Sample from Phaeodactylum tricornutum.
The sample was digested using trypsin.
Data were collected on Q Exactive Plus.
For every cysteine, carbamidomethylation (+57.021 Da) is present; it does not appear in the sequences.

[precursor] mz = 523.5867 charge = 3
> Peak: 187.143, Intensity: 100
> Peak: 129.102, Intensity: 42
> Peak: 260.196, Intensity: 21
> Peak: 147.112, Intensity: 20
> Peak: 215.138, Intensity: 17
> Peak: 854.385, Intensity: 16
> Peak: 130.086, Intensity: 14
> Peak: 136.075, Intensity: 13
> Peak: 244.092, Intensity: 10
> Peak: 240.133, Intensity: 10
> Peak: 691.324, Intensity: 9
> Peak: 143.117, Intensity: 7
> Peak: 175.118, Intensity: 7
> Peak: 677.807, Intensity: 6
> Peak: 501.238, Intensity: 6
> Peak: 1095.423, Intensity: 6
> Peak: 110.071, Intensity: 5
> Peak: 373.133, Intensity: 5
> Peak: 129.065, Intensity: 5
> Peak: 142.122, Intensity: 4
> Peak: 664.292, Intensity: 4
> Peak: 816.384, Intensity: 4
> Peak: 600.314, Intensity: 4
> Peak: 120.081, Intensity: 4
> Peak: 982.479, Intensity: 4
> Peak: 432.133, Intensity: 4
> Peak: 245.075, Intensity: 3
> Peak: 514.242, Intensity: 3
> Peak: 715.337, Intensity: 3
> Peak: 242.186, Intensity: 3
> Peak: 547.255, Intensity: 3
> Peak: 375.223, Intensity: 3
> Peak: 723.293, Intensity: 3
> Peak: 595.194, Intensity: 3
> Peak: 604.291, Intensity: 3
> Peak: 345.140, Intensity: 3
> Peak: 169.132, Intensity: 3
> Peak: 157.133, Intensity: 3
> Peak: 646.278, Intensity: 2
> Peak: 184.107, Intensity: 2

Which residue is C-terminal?
K = lysine.

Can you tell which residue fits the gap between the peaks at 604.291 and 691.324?
Gap of 87.033 observed, consistent with residue mass 87.032 for serine (S).

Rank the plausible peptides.
TLAGDEKYSNDDIK (99%)

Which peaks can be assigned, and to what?
a2 = 187.143, y1-H2O = 129.102, y2 = 260.196, y1 = 147.112, b2 = 215.138, y7 = 854.385, y1-NH3 = 130.086, imm Y = 136.075, int. AGD = 244.092, y6 = 691.324, y12^2+ = 677.807, int. AGDE = 373.133, int. AG = 129.065, y8 = 982.479, int. SNDD = 432.133, int. DE = 245.075, y2-H2O = 242.186, y9-H2O^2+ = 547.255, y3 = 375.223, y5 = 604.291, b12-H2O^2+ = 646.278

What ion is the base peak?
m/z 187.143 is assigned as a2, that is, the first 2 residues (TL), charge 1+, minus CO.

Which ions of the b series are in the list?
b2.